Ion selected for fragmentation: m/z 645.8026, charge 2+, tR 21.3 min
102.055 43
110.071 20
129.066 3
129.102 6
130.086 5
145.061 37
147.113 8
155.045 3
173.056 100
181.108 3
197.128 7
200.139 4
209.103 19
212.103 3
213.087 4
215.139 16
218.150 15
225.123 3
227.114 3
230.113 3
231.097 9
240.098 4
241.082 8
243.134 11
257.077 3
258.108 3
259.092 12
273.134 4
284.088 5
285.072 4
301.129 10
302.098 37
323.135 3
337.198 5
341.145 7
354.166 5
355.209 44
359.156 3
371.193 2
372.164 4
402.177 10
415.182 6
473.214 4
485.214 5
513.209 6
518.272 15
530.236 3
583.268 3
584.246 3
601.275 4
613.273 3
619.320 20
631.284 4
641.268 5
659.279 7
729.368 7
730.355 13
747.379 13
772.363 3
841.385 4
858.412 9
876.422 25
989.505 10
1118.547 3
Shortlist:
#1 (+43.01)-EELEQTYHAK [99%]
Monoisotopic mass: 1289.5888 Da
Protein: Lamin-B1 (LMNB1, P20700)
Position in protein: 262-271
Taxon: Homo sapiens
Observed mass: 1289.591 Da
Residues the ladder does not order: none
Assigned peaks:
ion	m/z
y(1)	147.113
y(2)	218.150
y(3)	355.209
y(4)	518.272
y(5)	619.320
y(6)	747.379
y(7)	876.422
y(8)	989.505
y(9)	1118.547
b(1)	173.056
b(2)	302.098
b(3)	415.182
y(1)-H2O	129.102
y(1)-NH3	130.086
y(2)-H2O	200.139
y(3)-H2O	337.198
y(6)-H2O	729.368
y(6)-NH3	730.355
y(7)-H2O	858.412
b(2)-H2O	284.088
a(1)	145.061
internal-HA-CO	181.108
internal-HA	209.103
internal-QT-H2O	212.103
internal-EL-CO	215.139
internal-EL-H2O	225.123
internal-QT	230.113
internal-EQ-H2O	240.098
internal-EL	243.134
internal-EQ	258.108
internal-YH-CO	273.134
internal-YH	301.129
internal-EQT-H2O	341.145
internal-EQT	359.156
internal-LEQ	371.193
internal-YHA	372.164
internal-TYH	402.177
internal-TYHA	473.214
internal-QTYH	530.236
imm E	102.055
imm H	110.071

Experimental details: organism=Homo sapiens. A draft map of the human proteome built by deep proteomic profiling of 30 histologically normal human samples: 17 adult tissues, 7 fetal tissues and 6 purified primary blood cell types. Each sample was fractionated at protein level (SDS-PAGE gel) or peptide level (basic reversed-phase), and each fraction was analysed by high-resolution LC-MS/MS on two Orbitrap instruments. Experimental condition: clinical group: histologically normal; time: adult; material: CD4+ T cells; extract: basic reversed-phase peptide fractionation; method: basic reversed-phase fractionation, LTQ Orbitrap Velos; fraction: 04. Digestion protease: trypsin. Fragmentation = HCD.